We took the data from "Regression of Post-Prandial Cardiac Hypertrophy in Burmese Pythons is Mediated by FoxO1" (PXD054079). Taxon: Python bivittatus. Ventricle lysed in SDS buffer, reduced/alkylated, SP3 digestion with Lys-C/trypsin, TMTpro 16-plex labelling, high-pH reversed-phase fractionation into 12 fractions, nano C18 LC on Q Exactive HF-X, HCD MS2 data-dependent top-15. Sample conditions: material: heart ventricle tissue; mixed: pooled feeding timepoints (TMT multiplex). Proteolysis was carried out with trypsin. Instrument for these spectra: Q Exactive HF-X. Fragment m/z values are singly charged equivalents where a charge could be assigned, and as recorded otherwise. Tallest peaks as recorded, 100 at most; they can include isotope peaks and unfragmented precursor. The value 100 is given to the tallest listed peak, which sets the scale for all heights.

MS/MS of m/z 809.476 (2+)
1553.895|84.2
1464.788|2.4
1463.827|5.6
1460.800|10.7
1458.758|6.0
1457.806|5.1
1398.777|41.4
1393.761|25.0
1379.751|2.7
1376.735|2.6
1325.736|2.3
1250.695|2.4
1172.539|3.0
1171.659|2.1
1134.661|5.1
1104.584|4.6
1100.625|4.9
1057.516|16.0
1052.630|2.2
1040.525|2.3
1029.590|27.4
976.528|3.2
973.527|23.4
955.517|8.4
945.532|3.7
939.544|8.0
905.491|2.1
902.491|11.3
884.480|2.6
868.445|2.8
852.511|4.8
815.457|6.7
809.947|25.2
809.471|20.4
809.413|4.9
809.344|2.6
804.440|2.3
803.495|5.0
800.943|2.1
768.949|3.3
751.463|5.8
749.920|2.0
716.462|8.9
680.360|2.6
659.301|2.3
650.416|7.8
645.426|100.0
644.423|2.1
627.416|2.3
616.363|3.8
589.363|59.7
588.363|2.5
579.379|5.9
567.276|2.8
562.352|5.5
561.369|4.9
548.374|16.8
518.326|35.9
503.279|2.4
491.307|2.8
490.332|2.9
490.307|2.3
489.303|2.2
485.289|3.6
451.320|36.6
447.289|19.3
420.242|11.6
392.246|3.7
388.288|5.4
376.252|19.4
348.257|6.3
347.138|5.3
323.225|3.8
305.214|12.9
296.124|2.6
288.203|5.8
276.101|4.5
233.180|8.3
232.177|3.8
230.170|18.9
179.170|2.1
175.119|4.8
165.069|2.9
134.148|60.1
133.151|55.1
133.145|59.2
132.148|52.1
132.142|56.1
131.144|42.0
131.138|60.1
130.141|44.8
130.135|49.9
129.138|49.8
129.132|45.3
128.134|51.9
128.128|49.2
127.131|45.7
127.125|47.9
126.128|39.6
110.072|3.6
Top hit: (+304.21)-AAAAPESAPPK(+304.21) (prob. 99%)
Mods: a TMTpro tag on the N-terminus and a TMTpro tag on K11
Chemical formula: C60[13C]14H122N14[15N]4O21
Share of listed intensity explained: 75%
Protein match: NADH dehydrogenase [ubiquinone] flavoprotein 1, mitochondrial (NDUFV1, A0A9F2WE51)
Protein positions: 21-31
Peptide ends: one end was not made by the enzyme
Peaks accounted for: 451.320 [y1], 548.374 [y2], 645.426 [y3], 716.462 [y4], 803.495 [y5], 1029.590 [y7], 1100.625 [y8], 1171.659 [y9], 376.252 [b1], 447.289 [b2], 518.326 [b3], 589.363 [b4], 815.457 [b6], 902.491 [b7], 973.527 [b8], 627.416 [y3-H2O], 884.480 [b7-H2O], 955.517 [b8-H2O], 348.257 [a1], 490.332 [a3], 561.369 [a4], 945.532 [a8], 809.471 [precursor++], 305.214 [tag ion], 126.128 [tag reporter], 127.125 [tag reporter], 127.131 [tag reporter], 128.128 [tag reporter], 128.134 [tag reporter], 129.132 [tag reporter], 129.138 [tag reporter], 130.135 [tag reporter], 130.141 [tag reporter], 131.138 [tag reporter], 131.144 [tag reporter], 132.142 [tag reporter], 132.148 [tag reporter], 133.145 [tag reporter], 133.151 [tag reporter], 134.148 [tag reporter]